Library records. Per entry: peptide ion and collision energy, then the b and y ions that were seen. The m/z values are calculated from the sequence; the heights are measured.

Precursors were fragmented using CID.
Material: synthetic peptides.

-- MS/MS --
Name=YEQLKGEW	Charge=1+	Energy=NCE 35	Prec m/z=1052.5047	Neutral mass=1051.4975
Ion m/z       rel. int. [%] ion
-----------------------------------------
293.113       1             b2
334.140       1             y2
391.161       1             y3
421.172       32            b3
519.256       22            y4
534.256       30            b4
632.340       14            y5
662.351       10            b5
719.372       19            b6
760.399       8             y6
848.415       100           b7
889.441       1             y7

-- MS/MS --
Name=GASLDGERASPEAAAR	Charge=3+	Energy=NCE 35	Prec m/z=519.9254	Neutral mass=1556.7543
Ion m/z       rel. int. [%] ion
-----------------------------------------
159.100       1             y3++
175.119       4             y1
216.098       6             b3
246.156       3             y2
259.140       1             y5++
307.666       56            y6++
317.193       3             y3
329.182       5             b4
351.182       9             y7++
386.701       1             y8++
388.230       7             y4
393.691       7             b8++
429.209       7             b9++
444.209       9             b5
464.752       8             y9++
472.725       40            b10++
501.230       28            b6
517.273       1             y5
521.252       1             b11++
529.273       3             y10++
557.784       27            y11++
585.773       3             b12++
614.326       55            y6
615.297       100           y12++
621.291       7             b13++
630.273       4             b7
656.810       3             b14++
671.839       22            y13++
701.358       6             y7
715.355       52            y14++
750.874       1             y15++
772.395       3             y8
786.374       1             b8
857.411       4             b9
928.496       1             y9
944.443       15            b10
1114.560      1             y11

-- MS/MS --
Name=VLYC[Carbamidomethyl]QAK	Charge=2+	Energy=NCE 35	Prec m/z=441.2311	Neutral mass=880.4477
Ion m/z       rel. int. [%] ion
-----------------------------------------
147.113       1             y1
213.160       26            b2
218.150       1             y2
335.155       7             y5++
346.208       1             y3
376.223       3             b3
391.697       2             y6++
506.239       8             y4
536.254       1             b4
664.312       1             b5
669.302       100           y5
735.349       2             b6
782.387       5             y6

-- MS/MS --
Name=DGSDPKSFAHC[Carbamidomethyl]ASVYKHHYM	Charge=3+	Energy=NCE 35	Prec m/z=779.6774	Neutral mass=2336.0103
Ion m/z       rel. int. [%] ion
-----------------------------------------
260.088       1             b3
294.123       1             y4++
313.122       7             y2
344.151       1             b7++
358.171       2             y5++
375.115       9             b4
450.181       12            y3
453.204       1             b9++
472.167       1             b5
489.237       3             y7++
521.733       6             b10++
532.753       3             y8++
568.271       5             y9++
587.240       13            y4
600.262       10            b6
601.748       9             b11++
637.267       21            b12++
648.287       16            y10++
680.783       6             b13++
687.294       9             b7
715.334       45            y5
730.317       100           b14++
752.335       20            y12++
811.849       7             b15++
825.869       13            y13++
834.363       3             b8
869.385       15            y14++
875.896       7             b16++
878.398       13            y6
905.400       5             b9
933.432       3             y15++
944.426       6             b17++
977.466       7             y7
981.959       55            y16++
1012.955      21            b18++
1039.472      4             y17++
1042.459      7             b10
1064.498      8             y8
1094.487      3             b19++
1135.535      8             y9
1202.490      1             b11
1295.566      2             y10
1432.625      1             y11
1750.785      1             b16